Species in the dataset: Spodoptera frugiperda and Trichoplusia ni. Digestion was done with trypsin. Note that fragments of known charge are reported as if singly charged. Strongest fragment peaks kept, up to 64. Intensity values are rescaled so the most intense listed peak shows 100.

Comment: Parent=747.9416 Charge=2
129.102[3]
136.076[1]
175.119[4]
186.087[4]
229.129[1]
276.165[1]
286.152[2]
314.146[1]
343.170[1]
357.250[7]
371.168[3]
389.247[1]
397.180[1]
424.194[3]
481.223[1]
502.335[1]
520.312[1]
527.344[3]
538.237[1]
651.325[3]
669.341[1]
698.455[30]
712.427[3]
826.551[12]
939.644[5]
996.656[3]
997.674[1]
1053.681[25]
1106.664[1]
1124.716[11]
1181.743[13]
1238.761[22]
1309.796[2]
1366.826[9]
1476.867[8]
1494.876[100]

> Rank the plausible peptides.
AGGAGGAGGLKPVIITR (confidence 0.99)

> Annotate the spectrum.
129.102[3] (?)
136.076[1] (?)
175.119[4] (y1)
186.087[4] (b3)
229.129[1] (?)
276.165[1] (y2)
286.152[2] (a5)
314.146[1] (b5)
343.170[1] (a6)
357.250[7] (?)
371.168[3] (b6)
389.247[1] (y3)
397.180[1] (?)
424.194[3] (b7-H2O)
481.223[1] (?)
502.335[1] (y4)
520.312[1] (?)
527.344[3] (y10^2+)
538.237[1] (b9-H2O)
651.325[3] (b10-H2O)
669.341[1] (?)
698.455[30] (y6)
712.427[3] (y16^2+)
826.551[12] (y7)
939.644[5] (y8)
996.656[3] (y9)
997.674[1] (?)
1053.681[25] (y10)
1106.664[1] (?)
1124.716[11] (y11)
1181.743[13] (y12)
1238.761[22] (y13)
1309.796[2] (y14)
1366.826[9] (y15)
1476.867[8] (?)
1494.876[100] (p)

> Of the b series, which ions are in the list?
b3, b5 and b6.

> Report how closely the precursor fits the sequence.
The deviation from the calculated m/z of 747.9412 is +0.6 ppm.

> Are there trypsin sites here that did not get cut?
No site was missed.